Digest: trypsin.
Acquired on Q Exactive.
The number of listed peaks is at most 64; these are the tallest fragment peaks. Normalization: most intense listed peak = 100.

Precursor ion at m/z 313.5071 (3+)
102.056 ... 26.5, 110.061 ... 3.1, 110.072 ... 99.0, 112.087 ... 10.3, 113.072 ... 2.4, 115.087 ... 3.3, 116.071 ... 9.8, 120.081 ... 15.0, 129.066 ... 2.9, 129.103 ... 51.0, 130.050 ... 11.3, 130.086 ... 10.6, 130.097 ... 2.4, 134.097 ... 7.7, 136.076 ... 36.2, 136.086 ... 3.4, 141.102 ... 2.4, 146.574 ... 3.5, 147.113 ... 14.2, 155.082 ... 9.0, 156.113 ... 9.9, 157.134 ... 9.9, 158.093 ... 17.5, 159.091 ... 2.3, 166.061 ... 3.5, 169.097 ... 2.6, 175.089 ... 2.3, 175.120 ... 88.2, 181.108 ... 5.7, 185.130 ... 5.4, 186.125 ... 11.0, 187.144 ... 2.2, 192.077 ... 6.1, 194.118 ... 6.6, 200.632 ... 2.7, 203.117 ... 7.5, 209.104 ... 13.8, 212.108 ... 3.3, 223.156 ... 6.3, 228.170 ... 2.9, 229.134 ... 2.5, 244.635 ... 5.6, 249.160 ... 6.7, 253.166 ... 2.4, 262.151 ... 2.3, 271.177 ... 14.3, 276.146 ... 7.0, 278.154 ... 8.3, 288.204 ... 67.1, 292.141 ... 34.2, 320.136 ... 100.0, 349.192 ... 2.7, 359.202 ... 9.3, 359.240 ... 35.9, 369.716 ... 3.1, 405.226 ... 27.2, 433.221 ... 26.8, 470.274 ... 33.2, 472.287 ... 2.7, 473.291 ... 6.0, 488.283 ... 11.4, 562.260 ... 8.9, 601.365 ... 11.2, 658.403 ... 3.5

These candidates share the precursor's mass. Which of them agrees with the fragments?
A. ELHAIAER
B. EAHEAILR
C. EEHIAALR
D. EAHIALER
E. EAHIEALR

Final answer: E, EAHIEALR. Totals of matched b and y ions: 2 for A, 4 for B, 3 for C, 4 for D and 6 for E.

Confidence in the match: high, 99%
Assignments:
ion	m/z
b3-H2O	320.136
immonium H	110.072
y1	175.120
y2	288.204
y3	359.240
y4-H2O	470.274
b4-H2O	433.221
a1	102.056
y1-NH3	158.093
y2-NH3	271.177
internal AH	209.104
y4	488.283
y5	601.365
immonium R-NH3	112.087
internal AL-CO	157.134
b5-H2O	562.260
internal AH-CO	181.108
internal AL	185.130
y6++	369.716